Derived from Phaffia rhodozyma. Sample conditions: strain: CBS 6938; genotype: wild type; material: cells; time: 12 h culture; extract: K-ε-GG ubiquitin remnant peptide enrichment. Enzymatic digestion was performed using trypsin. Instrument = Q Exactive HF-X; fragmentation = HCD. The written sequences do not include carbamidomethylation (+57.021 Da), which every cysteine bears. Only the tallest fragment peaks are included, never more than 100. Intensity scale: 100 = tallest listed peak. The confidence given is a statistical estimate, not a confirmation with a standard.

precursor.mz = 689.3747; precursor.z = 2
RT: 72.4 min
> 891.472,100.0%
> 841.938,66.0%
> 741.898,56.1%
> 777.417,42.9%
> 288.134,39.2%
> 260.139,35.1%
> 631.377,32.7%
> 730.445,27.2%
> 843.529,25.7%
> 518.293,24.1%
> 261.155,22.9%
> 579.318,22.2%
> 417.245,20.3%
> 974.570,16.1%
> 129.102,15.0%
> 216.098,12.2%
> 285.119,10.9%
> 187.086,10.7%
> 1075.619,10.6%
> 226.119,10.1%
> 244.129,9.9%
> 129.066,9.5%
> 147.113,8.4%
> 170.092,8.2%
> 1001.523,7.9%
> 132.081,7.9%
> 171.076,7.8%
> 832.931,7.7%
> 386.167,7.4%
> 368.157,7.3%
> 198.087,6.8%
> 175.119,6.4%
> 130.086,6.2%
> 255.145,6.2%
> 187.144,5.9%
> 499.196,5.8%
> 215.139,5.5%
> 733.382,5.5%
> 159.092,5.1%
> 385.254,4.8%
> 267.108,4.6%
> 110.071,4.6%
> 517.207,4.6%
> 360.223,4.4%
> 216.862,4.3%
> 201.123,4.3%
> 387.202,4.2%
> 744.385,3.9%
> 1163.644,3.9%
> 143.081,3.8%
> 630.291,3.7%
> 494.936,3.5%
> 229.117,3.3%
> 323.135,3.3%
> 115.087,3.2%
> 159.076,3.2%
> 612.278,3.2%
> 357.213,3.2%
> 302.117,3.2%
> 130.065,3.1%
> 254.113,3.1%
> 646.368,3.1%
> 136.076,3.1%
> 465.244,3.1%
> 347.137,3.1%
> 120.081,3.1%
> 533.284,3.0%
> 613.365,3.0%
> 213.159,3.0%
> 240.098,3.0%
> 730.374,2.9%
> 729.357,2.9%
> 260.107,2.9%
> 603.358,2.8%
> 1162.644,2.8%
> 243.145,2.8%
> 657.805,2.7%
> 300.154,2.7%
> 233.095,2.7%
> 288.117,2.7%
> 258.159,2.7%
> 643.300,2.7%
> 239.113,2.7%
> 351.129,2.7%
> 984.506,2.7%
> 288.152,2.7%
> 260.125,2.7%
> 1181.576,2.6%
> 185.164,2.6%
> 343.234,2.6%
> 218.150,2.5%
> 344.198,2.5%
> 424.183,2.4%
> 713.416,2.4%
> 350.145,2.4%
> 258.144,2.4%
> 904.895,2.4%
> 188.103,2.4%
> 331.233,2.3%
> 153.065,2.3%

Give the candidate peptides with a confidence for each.
1. GGTSTMLVLTGVNK | 0.99

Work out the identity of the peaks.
{"y1": 147.113, "y2": 261.155, "y3": 360.223, "y4": 417.245, "y5": 518.293, "y6": 631.377, "y7": 730.445, "y8": 843.529, "y9": 974.570, "y10": 1075.619, "y11": 1162.644, "b3": 216.098, "y1-H2O": 129.102, "y1-NH3": 130.086, "y2-H2O": 243.145, "y2-NH3": 244.129, "y6-H2O": 613.365, "y7-NH3": 713.416, "y7-NH3++": 357.213, "b3-H2O": 198.087, "b4-H2O": 285.119, "b5-H2O": 386.167, "b6-H2O": 517.207, "b7-H2O": 630.291, "b8-H2O": 729.357, "a3": 188.103, "int(TGV)": 258.144, "int(MLV)": 344.198, "y11 iso1": 1163.644}

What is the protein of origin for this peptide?
4-nitrophenylphosphatase (A0A0F7SQB8), residues 258 to 271.

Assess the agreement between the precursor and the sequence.
By calculation the m/z is 689.3740, which means an error of +1.1 ppm.